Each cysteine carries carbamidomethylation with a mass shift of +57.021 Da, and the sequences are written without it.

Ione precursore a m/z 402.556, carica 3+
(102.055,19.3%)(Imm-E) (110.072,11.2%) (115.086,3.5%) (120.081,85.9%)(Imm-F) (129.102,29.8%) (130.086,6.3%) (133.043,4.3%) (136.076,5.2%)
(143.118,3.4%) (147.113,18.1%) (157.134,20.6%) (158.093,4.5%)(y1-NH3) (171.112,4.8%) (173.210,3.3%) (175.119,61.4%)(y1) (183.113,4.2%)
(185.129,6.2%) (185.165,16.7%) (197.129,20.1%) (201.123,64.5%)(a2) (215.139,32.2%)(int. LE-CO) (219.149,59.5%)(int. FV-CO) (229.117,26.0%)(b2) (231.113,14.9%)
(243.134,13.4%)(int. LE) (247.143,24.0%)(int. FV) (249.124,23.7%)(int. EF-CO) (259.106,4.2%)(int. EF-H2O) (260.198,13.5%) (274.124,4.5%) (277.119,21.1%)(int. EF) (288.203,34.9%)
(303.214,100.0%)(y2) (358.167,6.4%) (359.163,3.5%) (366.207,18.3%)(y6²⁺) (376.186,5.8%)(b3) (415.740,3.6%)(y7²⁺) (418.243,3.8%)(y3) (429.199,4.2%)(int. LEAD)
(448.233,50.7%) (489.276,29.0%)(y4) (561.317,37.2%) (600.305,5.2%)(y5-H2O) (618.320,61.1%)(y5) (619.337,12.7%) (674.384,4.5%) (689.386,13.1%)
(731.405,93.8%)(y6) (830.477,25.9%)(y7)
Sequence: VEFVLEADKR
Est. probability: 99%
PTMs: none
Chemical formula: C54H88N14O17
Monoisotopic mass: 1204.6452 Da
Backbone bonds with an ion: 8 of 9
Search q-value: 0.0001

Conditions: Protein digestion was performed with trypsin. Recorded on Q Exactive.